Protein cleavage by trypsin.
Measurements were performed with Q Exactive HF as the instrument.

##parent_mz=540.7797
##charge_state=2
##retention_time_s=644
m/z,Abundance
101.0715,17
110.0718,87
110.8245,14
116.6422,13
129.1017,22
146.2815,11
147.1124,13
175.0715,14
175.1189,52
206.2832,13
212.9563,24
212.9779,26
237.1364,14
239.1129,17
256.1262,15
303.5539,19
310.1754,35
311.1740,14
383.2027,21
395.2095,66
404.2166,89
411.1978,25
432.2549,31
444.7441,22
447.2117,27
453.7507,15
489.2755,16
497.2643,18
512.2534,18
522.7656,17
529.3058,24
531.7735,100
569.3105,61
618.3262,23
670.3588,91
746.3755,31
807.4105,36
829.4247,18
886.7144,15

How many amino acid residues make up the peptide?
Number of residues: 10.

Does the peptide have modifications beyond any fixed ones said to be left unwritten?
The answer is no.

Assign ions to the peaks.
175.1189 (y1) | 432.2549 (y4) | 569.3105 (y5) | 670.3588 (y6) | 807.4105 (y7) | 404.2166 (y7++) | 453.7507 (y8++) | 497.2643 (y9++) | 175.0715 (b2) | 411.1978 (b4) | 512.2534 (b5) | 395.2095 (y7-H2O++) | 444.7441 (y8-H2O++) | 256.1262 (b3-H2O) | 383.2027 (a4) | 531.7735 (prec-H2O++) | 237.1364 (internal VH) | 239.1129 (internal HT) | 110.0718 (immonium H)

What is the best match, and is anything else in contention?
SSVHTHSAVR [firm, 99%]